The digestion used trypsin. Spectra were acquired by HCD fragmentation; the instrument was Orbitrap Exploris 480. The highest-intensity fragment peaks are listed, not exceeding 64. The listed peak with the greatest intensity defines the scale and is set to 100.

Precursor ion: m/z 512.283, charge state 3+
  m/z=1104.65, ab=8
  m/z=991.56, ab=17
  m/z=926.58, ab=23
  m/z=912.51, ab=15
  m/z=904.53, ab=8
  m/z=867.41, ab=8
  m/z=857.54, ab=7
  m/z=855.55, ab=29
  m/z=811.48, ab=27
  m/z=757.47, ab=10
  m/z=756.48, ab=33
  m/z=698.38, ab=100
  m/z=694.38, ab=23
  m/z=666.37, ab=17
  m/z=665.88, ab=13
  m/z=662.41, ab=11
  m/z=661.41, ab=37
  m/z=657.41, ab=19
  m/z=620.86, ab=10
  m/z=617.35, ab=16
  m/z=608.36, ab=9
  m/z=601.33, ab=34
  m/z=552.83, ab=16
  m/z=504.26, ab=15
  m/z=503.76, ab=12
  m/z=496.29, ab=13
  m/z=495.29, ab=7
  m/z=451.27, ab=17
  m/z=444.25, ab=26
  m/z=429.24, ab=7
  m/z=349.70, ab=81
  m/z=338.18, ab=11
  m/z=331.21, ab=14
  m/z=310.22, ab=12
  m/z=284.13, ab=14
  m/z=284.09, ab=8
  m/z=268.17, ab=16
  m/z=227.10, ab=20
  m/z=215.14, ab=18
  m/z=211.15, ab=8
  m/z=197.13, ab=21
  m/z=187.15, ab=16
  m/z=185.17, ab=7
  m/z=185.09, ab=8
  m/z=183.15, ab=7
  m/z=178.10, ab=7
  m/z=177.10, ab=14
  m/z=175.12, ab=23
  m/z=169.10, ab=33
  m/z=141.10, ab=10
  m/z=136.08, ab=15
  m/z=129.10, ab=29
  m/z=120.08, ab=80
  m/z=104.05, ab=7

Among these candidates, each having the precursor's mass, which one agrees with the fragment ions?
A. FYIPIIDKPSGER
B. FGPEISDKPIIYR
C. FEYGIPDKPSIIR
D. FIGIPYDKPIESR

Candidate B, FGPEISDKPIIYR. Count the b and y ions that match: 2 for A, 13 for B, 2 for C and 4 for D.

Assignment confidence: 99%
Labelled peaks:
mz,ion
120.08,immonium F
136.08,immonium Y
175.12,y1
177.10,a2
284.13,int(GPE)
331.21,y5²⁺
338.18,y2
444.25,y7-NH3²⁺
451.27,y3
496.29,y8²⁺
552.83,y9²⁺
617.35,y10²⁺
661.41,y5
665.88,y11²⁺
666.37,y11²⁺ M+1
694.38,y12²⁺
904.53,y7
991.56,y8
1104.65,y9